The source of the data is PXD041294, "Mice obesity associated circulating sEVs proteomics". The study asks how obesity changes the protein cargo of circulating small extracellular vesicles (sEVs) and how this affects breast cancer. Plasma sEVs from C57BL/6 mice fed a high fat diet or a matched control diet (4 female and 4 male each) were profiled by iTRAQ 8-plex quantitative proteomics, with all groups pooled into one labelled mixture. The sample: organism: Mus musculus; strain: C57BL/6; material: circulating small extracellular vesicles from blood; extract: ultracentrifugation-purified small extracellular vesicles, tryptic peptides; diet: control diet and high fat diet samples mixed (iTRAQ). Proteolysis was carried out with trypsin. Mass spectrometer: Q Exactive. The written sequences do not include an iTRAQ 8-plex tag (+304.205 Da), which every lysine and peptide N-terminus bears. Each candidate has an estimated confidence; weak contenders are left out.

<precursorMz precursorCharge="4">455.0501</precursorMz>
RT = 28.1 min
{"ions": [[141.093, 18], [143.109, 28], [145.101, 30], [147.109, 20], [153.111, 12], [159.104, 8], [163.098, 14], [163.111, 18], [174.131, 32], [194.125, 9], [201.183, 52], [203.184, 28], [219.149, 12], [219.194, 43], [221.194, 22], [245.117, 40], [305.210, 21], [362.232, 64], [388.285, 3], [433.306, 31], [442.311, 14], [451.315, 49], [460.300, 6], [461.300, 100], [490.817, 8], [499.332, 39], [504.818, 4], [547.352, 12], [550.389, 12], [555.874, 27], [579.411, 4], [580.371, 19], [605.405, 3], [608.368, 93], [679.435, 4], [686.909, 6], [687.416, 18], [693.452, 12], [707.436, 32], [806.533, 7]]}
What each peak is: cleaved tag at 305.210 | b1 at 362.232 | a2 at 433.306 | y2^2 at 442.311 | y1 at 451.315 | b2 at 461.300 | y3-NH3^2 at 490.817 | y3^2 at 499.332 | y4^2 at 555.874 | a3 at 580.371 | y5^2 at 605.405 | b3 at 608.368 | b4 at 707.436
Top candidate: GVFVLNKK 0.99
Molecular formula: C64[13C]21H145N20[15N]3O19 | Error: +0.6 ppm | Share of listed intensity explained: 52% | Bond coverage: 7 of 7 | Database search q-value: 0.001 | Order not fixed by the main ion series: none